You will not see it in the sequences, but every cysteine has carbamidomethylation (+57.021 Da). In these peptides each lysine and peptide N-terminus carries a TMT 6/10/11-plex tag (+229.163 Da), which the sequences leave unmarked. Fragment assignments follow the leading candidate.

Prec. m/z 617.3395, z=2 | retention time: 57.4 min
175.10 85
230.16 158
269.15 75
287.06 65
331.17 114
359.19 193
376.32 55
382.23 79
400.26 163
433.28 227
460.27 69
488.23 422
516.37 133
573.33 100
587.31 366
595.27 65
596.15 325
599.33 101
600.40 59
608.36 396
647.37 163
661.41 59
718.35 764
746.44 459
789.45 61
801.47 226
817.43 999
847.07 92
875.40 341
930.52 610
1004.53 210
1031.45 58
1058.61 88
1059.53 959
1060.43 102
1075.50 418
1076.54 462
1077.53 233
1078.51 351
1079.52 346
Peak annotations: 175.10 = y(1), 516.37 = y(4), 647.37 = y(5), 746.44 = y(6), 875.40 = y(7), 359.19 = b(1), 488.23 = b(2), 587.31 = b(3), 718.35 = b(4), 817.43 = b(5), 930.52 = b(6), 1059.53 = b(7), 287.06 = y(2)-NH3, 400.26 = y(3)-NH3, 331.17 = a(1), 460.27 = a(2), 789.45 = a(5), 608.36 = precursor-H2O++, 1060.43 = b(7) isotope
First choice: EEVMVLER - 0.99
Formula: C50[13C]4H93N12[15N]O17S
Theoretical neutral mass: 1232.6638 Da
Share of listed intensity explained: 63%
Backbone bonds with an ion: 7 of 7
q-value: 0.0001
Source protein: Cyclin-K (CCNK, O75909)
Location: 138-145

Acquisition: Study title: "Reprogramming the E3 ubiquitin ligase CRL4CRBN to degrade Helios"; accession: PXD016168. The sample is from Homo sapiens. The sample: run type: fraction series; strain: Jurkat; material: cells; health: T-cell acute lymphoblastic leukemia cell line; time: 4 hours; tmt channels: vehicle (DMSO) x3, ALV1 1 µM, ALV2 1 µM; fraction: 6. Enzyme used for proteolysis: trypsin. Instrument and fragmentation method: Orbitrap Fusion Lumos, CID. Fragment masses are of low resolution, good to about 0.5 m/z.